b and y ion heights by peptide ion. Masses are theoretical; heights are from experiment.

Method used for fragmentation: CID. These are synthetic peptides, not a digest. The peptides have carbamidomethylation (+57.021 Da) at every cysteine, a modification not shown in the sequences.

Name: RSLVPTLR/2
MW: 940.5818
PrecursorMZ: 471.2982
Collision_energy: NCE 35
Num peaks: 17
175.119 51 y1
244.140 5 b2
277.176 1 b5^2
288.203 6 y2
293.190 1 y5^2
357.224 10 b3
384.242 3 b7^2
389.251 4 y3
393.248 3 y7^2
456.293 100 b4
486.303 37 y4
553.346 4 b5
585.372 17 y5
654.393 36 b6
698.456 28 y6
767.477 77 b7
785.488 73 y7

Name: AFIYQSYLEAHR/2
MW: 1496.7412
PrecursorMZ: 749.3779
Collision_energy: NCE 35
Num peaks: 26
219.113 6 b2
312.178 9 y2
332.197 20 b3
383.215 23 y3
438.222 1 y7^2
495.260 10 b4
502.251 5 y8^2
512.258 35 y4
583.783 53 y9^2
623.319 8 b5
625.342 38 y5
640.325 65 y10^2
662.322 1 b11^2
710.351 6 b6
713.859 8 y11^2
788.405 38 y6
873.414 5 b7
875.437 100 y7
986.498 15 b8
1003.496 60 y8
1115.541 7 b9
1166.559 52 y9
1186.578 6 b10
1279.643 9 y10
1323.637 14 b11
1426.711 1 y11

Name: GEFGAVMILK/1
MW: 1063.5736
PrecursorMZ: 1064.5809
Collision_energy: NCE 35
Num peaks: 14
334.140 5 b3
373.281 13 y3
391.161 2 b4
462.198 16 b5
504.321 45 y4
561.267 15 b6
603.390 13 y5
674.427 52 y6
692.307 58 b7
731.448 9 y7
805.391 100 b8
878.517 75 y8
918.475 49 b9
1007.559 2 y9

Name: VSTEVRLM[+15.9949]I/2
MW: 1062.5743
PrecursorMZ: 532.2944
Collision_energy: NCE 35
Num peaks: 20
187.108 13 b2
279.137 12 y2
288.155 3 b3
324.199 1 y5^2
336.687 1 b6^2
392.221 14 y3
393.229 4 b7^2
417.198 23 b4
439.244 75 y7^2
466.747 100 b8^2
482.760 25 y8^2
516.266 18 b5
548.323 34 y4
647.391 51 y5
672.367 16 b6
776.433 24 y6
785.452 16 b7
877.481 57 y7
932.487 8 b8
964.513 11 y8